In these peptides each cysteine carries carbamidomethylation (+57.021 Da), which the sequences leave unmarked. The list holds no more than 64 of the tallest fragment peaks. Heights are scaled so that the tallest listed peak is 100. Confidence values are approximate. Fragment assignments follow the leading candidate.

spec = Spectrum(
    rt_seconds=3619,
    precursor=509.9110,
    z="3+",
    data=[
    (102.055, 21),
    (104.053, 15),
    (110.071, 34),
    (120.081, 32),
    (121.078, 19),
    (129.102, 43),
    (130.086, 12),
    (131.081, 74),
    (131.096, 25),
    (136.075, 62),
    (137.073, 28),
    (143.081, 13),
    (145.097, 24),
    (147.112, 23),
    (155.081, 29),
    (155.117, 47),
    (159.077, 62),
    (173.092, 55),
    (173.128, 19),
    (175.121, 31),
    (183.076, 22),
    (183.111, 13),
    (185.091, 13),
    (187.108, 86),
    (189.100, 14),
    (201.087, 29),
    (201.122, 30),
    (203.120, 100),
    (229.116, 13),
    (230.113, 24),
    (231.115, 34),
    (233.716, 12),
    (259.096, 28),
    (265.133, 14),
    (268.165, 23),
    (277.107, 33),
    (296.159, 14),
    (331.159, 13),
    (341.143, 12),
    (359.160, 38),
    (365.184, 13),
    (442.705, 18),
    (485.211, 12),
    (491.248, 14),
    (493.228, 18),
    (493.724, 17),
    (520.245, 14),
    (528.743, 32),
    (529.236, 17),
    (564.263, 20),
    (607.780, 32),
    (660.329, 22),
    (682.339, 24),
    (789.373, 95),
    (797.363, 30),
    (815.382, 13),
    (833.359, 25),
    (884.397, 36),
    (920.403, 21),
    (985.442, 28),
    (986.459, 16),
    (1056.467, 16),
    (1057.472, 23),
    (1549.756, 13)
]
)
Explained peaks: {"y1 +K": 147.112, "y5": 682.339, "y6 +D": 797.363, "y7 +S": 884.397, "y7 2+": 442.705, "y8 +T": 985.442, "y8 2+": 493.228, "y9 2+ +A": 528.743, "y10 2+ +A": 564.263, "y11 2+ +S": 607.780, "b2 +EA": 201.087, "y1-H2O": 129.102, "y1-NH3": 130.086, "b2-H2O": 183.076, "b3-H2O": 296.159, "a1": 102.055, "a2": 173.092, "int(SAA)": 230.113, "int(SAAT)": 331.159, "immonium Y": 136.075}
Interpretation: EAISAATSDYDKEK, 99%
Elemental formula: C64H102N16O27
Bonds covered: 9 of 13
Protein: Uncharacterized protein (LOC112277874, A9T1C2)
Position in protein: 381-394
Taxon: Physcomitrium patens
Measured neutral mass: 1526.711 Da

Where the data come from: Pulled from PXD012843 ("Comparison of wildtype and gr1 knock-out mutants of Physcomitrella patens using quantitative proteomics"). Taxon: Physcomitrium patens. Conditions of this sample: material: protonema; treatment: low light; mixed genotypes: wild type background (plastid roGFP2 sensor line) and gr1 knockout. Enzyme: trypsin. The instrument in this experiment was Q Exactive; ions were fragmented by HCD.